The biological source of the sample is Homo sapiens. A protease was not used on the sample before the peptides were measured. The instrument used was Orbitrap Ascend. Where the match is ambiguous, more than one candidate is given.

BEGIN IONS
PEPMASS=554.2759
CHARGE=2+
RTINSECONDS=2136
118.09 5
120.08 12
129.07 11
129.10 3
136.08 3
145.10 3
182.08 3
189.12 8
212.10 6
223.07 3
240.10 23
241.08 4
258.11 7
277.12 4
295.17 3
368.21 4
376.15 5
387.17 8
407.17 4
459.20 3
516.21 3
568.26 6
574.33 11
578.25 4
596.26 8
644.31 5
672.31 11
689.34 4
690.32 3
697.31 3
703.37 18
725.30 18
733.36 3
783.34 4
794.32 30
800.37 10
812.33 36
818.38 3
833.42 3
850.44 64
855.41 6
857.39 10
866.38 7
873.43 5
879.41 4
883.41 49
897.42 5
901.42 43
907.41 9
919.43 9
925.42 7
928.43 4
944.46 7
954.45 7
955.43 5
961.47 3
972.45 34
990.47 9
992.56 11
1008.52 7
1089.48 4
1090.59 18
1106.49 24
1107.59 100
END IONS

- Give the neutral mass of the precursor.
  The neutral mass is 1106.537 Da, from (m/z − 1.00728) × 2.

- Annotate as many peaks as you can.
  * 118.09 = y1 +V
* 189.12 = y2 +A
* 574.33 = y5 +RQT
* 703.37 = y6 +E
* 850.44 = y7 +F
* 258.11 = b2 +EQ
* 690.32 = b5 +FER
* 818.38 = b6 +Q
* 919.43 = b7 +T
* 990.47 = b8 +A
* 833.42 = y7-NH3
* 961.47 = y8-NH3
* 240.10 = b2-H2O
* 241.08 = b2-NH3
* 387.17 = b3-H2O
* 516.21 = b4-H2O
* 672.31 = b5-H2O
* 800.37 = b6-H2O
* 901.42 = b7-H2O
* 972.45 = b8-H2O
* 120.08 = imm(F)

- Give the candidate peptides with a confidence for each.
  1) EQFERQTAV | 0.99

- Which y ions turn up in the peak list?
  y1, y2, y5, y6 and y7.

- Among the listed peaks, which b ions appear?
  b2, b5, b6, b7 and b8.

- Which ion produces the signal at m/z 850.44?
  The ion y7 accounts for m/z 850.44: the last 7 residues (FERQTAV), charge 1+.